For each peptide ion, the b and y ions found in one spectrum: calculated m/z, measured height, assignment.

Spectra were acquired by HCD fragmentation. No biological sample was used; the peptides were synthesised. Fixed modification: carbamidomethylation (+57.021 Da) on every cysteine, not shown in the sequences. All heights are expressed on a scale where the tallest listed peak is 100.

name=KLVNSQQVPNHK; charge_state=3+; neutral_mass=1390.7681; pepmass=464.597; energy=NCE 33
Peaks
147.1128 3 "y(1)"
242.1863 4 "b(2)"
248.1373 11 "y(4)^2+"
271.6685 4 "b(5)^2+"
284.1717 23 "y(2)"
297.6715 1 "y(5)^2+"
335.6978 8 "b(6)^2+"
341.2547 14 "b(3)"
361.7008 1 "y(6)^2+"
398.2146 9 "y(3)"
399.7271 3 "b(7)^2+"
425.7301 1 "y(7)^2+"
449.2613 1 "b(8)^2+"
455.2976 7 "b(4)"
469.2462 1 "y(8)^2+"
495.2674 100 "y(4)"
526.2676 2 "y(9)^2+"
542.3297 10 "b(5)"
575.8018 2 "y(10)^2+"
594.3358 17 "y(5)"
623.3386 1 "b(11)^2+"
632.3439 1 "y(11)^2+"
670.3882 18 "b(6)"
722.3944 5 "y(6)"
798.4468 17 "b(7)"
850.4530 1 "y(7)"
897.5153 1 "b(8)"
937.4850 1 "y(8)"
1051.5280 1 "y(9)"
1108.6110 1 "b(10)"
END

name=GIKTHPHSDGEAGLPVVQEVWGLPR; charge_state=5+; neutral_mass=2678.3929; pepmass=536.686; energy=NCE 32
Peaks
171.1128 7 "b(2)"
175.1190 11 "y(1)"
272.1717 21 "y(2)"
314.6819 10 "y(5)^2+"
385.2558 8 "y(3)"
387.1879 3 "b(11)^3+"
410.8669 2 "b(12)^3+"
442.2773 81 "y(4)"
487.2462 3 "b(9)^2+"
499.9197 4 "b(15)^3+"
515.7569 4 "b(10)^2+"
580.2782 23 "b(11)^2+"
615.7968 17 "b(12)^2+"
628.3566 97 "y(5)"
640.3615 21 "y(11)^2+"
644.3074 100 "b(13)^2+"
700.8495 46 "b(14)^2+"
727.4250 12 "y(6)"
749.3759 5 "b(15)^2+"
771.4260 3 "b(7)"
798.9101 17 "b(16)^2+"
848.4443 6 "b(17)^2+"
856.4676 12 "y(7)"
984.5261 9 "y(8)"
1083.5946 16 "y(9)"
1400.6917 4 "b(14)"
END

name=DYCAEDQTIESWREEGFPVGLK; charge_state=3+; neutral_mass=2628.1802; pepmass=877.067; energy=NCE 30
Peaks
147.1128 26 "y(1)"
260.1969 16 "y(2)"
279.0975 26 "b(2)"
317.2183 41 "y(3)"
439.1282 41 "b(3)"
510.1653 8 "b(4)"
513.3395 54 "y(5)"
659.3511 12 "y(11)^2+"
702.8671 23 "y(12)^2+"
717.4294 6 "y(7)"
767.3884 27 "y(13)^2+"
823.9305 21 "y(14)^2+"
874.4543 45 "y(15)^2+"
938.4836 39 "y(16)^2+"
975.5146 6 "y(9)"
995.9971 68 "y(17)^2+"
1060.5184 79 "y(18)^2+"
1096.0370 100 "y(19)^2+"
1176.0522 40 "y(20)^2+"
1404.7271 9 "y(12)"
END

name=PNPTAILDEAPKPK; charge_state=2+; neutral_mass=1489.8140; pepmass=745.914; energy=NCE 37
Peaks
147.1128 6 "y(1)"
212.1030 100 "b(2)"
244.1656 74 "y(2)"
309.1557 2 "b(3)"
372.2605 6 "y(3)"
410.2034 4 "b(4)"
449.2556 1 "y(8)^2+"
469.3133 58 "y(4)"
481.2405 8 "b(5)"
505.7977 1 "y(9)^2+"
540.3504 27 "y(5)"
591.8401 1 "y(11)^2+"
594.3246 5 "b(6)"
640.3665 9 "y(12)^2+"
669.3930 24 "y(6)"
697.3879 1 "y(13)^2+"
707.4086 1 "b(7)"
784.4199 30 "y(7)"
822.4356 1 "b(8)"
897.5040 47 "y(8)"
951.4782 1 "b(9)"
1010.5881 25 "y(9)"
1022.5153 1 "b(10)"
1081.6252 26 "y(10)"
1182.6729 15 "y(11)"
1279.7256 37 "y(12)"
1393.7686 2 "y(13)"
END

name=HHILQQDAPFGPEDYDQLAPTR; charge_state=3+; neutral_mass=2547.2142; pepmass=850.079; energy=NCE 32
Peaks
175.1190 38 "y(1)"
251.1503 36 "b(4)^2+"
275.1251 7 "b(2)"
373.2194 100 "y(3)"
379.2088 10 "b(6)^2+"
388.2092 43 "b(3)"
436.7223 31 "b(7)^2+"
444.2565 85 "y(4)"
472.2408 36 "b(8)^2+"
501.2932 22 "b(4)"
520.7672 12 "b(9)^2+"
557.3406 28 "y(5)"
622.8122 7 "b(11)^2+"
629.3518 27 "b(5)"
652.8095 18 "y(11)^2+"
685.3992 52 "y(6)"
757.4104 17 "b(6)"
800.4261 43 "y(7)"
803.3808 17 "y(14)^2+"
872.4373 35 "b(7)"
943.4744 91 "b(8)"
963.4894 39 "y(8)"
1078.5164 39 "y(9)"
1187.5956 10 "b(10)"
1207.5590 20 "y(10)"
1244.6171 16 "b(11)"
1304.6117 42 "y(11)"
1361.6332 43 "y(12)"
1508.7015 15 "y(13)"
1605.7544 9 "y(14)"
END

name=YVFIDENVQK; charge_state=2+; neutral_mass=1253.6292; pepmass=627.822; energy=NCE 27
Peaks
147.1128 3 "y(1)"
263.1390 43 "b(2)"
275.1714 4 "y(2)"
374.2398 2 "y(3)"
410.2074 13 "b(3)"
423.2218 1 "y(7)^2+"
488.2827 3 "y(4)"
496.7560 7 "y(8)^2+"
523.2915 1 "b(4)"
546.2902 1 "y(9)^2+"
617.3253 8 "y(5)"
638.3184 1 "b(5)"
732.3522 40 "y(6)"
767.3610 1 "b(6)"
845.4363 28 "y(7)"
980.4724 1 "b(8)"
992.5048 100 "y(8)"
1091.5731 5 "y(9)"
END

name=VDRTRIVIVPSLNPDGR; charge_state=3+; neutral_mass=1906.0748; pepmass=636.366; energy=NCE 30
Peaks
175.1190 6 "y(1)"
222.6137 1 "y(4)^2+"
232.1404 94 "y(2)"
314.6799 6 "b(5)^2+"
347.1674 1 "y(3)"
420.7561 7 "b(7)^2+"
428.2196 17 "y(8)^2+"
444.2201 7 "y(4)"
477.2982 16 "b(8)^2+"
526.8324 28 "b(9)^2+"
558.2631 4 "y(5)"
575.3588 2 "b(10)^2+"
618.8748 5 "b(11)^2+"
628.3525 1 "b(5)"
671.3471 4 "y(6)"
675.4168 5 "b(12)^2+"
718.4226 3 "y(13)^2+"
732.4383 22 "b(13)^2+"
758.3792 5 "y(7)"
768.9465 4 "y(14)^2+"
838.4781 100 "b(15)^2+"
855.4319 38 "y(8)"
866.9888 3 "b(16)^2+"
953.5891 1 "b(8)"
954.5003 5 "y(9)"
1052.6575 2 "b(9)"
1067.5844 1 "y(10)"
END

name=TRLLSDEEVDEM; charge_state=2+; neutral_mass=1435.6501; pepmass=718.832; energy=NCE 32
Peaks
150.0583 25 "y(1)"
258.1561 5 "b(2)"
279.1009 6 "y(2)"
371.2401 4 "b(3)"
394.1279 5 "y(3)"
484.3242 14 "b(4)"
571.3562 7 "b(5)"
686.3832 30 "b(6)"
815.4258 24 "b(7)"
944.4683 100 "b(8)"
1043.5367 28 "b(9)"
1158.5637 63 "b(10)"
1287.6063 13 "b(11)"
END

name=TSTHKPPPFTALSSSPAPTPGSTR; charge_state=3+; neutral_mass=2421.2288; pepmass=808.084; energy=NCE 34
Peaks
175.1190 8 "y(1)"
189.0870 2 "b(2)"
259.1401 6 "y(5)^2+"
358.1903 8 "y(7)^2+"
375.2007 2 "b(7)^2+"
427.1936 10 "b(4)"
442.2352 3 "y(9)^2+"
497.2613 4 "b(9)^2+"
517.2729 29 "y(5)"
547.7851 6 "b(10)^2+"
555.2885 18 "b(5)"
583.3036 26 "b(11)^2+"
618.3206 6 "y(6)"
639.8457 9 "b(12)^2+"
652.3413 2 "b(6)"
683.3617 4 "b(13)^2+"
715.3677 45 "y(15)^2+"
715.3734 45 "y(7)"
749.3940 2 "b(7)"
786.4105 11 "y(8)"
846.4468 2 "b(8)"
883.4632 100 "y(9)"
934.4811 2 "y(19)^2+"
953.4889 2 "b(19)^2+"
970.4952 20 "y(10)"
993.5153 4 "b(9)"
1057.5272 21 "y(11)"
1144.5593 23 "y(12)"
1165.6000 6 "b(11)"
1257.6433 5 "y(13)"
1328.6804 2 "y(14)"
1429.7281 2 "y(15)"
END

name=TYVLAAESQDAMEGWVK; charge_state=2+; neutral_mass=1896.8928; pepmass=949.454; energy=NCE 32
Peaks
147.1128 8 "y(1)"
246.1812 11 "y(2)"
265.1183 100 "b(2)"
364.1867 55 "b(3)"
432.2605 7 "y(3)"
477.2708 8 "b(4)"
489.2820 27 "y(4)"
548.3079 6 "b(5)"
618.3246 16 "y(5)"
619.3450 6 "b(6)"
748.3876 1 "b(7)"
749.3651 11 "y(6)"
817.3981 2 "y(15)^2+"
820.4022 16 "y(7)"
935.4291 11 "y(8)"
1063.4877 6 "y(9)"
1149.5422 1 "b(11)"
1150.5198 25 "y(10)"
1279.5624 17 "y(11)"
1280.5828 10 "b(12)"
1350.5995 25 "y(12)"
1421.6366 22 "y(13)"
1534.7206 9 "y(14)"
1633.7891 3 "y(15)"
END